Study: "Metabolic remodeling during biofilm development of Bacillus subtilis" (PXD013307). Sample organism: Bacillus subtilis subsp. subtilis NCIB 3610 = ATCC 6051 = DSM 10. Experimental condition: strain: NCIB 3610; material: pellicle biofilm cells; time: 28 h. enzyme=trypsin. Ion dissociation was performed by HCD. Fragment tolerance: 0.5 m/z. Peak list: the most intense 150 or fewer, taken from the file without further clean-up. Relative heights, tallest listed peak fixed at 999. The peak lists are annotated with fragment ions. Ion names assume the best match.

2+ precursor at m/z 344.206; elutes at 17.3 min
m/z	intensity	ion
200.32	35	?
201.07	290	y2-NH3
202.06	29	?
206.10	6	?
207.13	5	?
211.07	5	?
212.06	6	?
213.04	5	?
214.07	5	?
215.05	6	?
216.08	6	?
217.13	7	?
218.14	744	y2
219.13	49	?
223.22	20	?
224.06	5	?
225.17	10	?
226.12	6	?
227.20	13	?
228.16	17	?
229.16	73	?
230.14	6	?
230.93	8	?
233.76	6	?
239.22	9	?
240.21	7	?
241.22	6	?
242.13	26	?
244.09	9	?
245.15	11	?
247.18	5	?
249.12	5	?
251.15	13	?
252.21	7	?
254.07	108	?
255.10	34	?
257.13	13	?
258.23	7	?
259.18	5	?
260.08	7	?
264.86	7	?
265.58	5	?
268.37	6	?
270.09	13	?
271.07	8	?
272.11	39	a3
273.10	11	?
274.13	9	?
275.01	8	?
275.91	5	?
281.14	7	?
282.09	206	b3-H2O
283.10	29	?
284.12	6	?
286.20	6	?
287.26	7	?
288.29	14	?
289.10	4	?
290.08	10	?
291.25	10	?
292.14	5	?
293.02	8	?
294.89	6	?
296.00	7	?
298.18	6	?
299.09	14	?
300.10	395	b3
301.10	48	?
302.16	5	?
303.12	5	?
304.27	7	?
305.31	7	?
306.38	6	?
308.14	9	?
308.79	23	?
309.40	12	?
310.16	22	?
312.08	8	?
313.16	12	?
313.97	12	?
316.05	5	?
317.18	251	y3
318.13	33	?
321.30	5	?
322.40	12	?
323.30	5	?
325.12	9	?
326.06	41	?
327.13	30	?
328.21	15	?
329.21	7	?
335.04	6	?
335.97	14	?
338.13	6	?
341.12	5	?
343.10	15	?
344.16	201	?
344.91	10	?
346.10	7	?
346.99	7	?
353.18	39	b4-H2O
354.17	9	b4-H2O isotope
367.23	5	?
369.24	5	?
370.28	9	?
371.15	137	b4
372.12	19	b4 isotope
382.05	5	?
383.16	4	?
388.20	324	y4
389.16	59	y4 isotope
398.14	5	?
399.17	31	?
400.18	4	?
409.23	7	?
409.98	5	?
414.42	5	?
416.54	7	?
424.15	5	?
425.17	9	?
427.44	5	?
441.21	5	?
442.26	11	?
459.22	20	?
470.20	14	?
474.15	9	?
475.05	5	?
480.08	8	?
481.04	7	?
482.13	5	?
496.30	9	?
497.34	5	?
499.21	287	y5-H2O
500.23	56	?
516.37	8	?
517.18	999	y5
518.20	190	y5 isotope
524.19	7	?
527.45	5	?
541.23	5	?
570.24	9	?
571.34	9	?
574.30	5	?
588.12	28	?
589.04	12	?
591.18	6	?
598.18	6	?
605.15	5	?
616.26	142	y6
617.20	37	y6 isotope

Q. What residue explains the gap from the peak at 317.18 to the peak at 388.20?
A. The gap equals 71.02 and corresponds to alanine (A), which has a residue mass of 71.04.

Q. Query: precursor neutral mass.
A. The expression (m/z − 1.00728) × 2 evaluates to 686.397 Da.

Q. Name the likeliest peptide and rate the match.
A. AVEAVAK 99%